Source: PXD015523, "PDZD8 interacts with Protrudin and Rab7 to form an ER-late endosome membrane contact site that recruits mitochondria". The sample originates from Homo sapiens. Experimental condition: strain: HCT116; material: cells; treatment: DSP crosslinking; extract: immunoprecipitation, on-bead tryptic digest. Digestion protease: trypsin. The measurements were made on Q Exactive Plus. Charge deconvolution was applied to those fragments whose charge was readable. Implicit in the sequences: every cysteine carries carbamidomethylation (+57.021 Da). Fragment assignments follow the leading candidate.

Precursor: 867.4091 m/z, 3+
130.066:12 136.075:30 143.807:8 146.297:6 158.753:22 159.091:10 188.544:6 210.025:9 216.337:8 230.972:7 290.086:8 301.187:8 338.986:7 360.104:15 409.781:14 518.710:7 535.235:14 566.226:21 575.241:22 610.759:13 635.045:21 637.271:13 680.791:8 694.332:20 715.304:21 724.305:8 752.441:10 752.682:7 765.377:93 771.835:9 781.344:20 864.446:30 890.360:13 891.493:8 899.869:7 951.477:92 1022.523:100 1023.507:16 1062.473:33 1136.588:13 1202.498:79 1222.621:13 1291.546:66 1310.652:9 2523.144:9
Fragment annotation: 301.187 -> y(3)+ +GPK | 694.332 -> y(6)+ +EYT | 765.377 -> y(7)+ +A | 864.446 -> y(8)+ +V | 951.477 -> y(9)+ +S | 1022.523 -> y(10)+ +A | 1222.621 -> y(12)+ +SL | 575.241 -> b(5)+ | 890.360 -> b(7)+ +WE | 610.759 -> b(11)++ | 1291.546 -> b(12)+ +A | 1062.473 -> y(21)-NH3++ | 1202.498 -> b(11)-H2O+ | 637.271 -> b(12)-H2O++ | 680.791 -> b(13)-H2O++ | 724.305 -> b(14)-H2O++ | 781.344 -> b(15)-NH3++ | 136.075 -> imm Y | 159.091 -> imm W
Call: STDRDWETASAASSLASVAEYTGPK - good
PTMs: none
Chemical formula: C110H170N30O43
Calculated mass: 2599.2038 Da
Precursor error: +0.6 ppm
Share of listed intensity explained: 70%
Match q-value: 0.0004
Protein: Calmodulin-regulated spectrin-associated protein 1 (CAMSAP1, Q5T5Y3)
Protein positions: 1441-1465
Species: Homo sapiens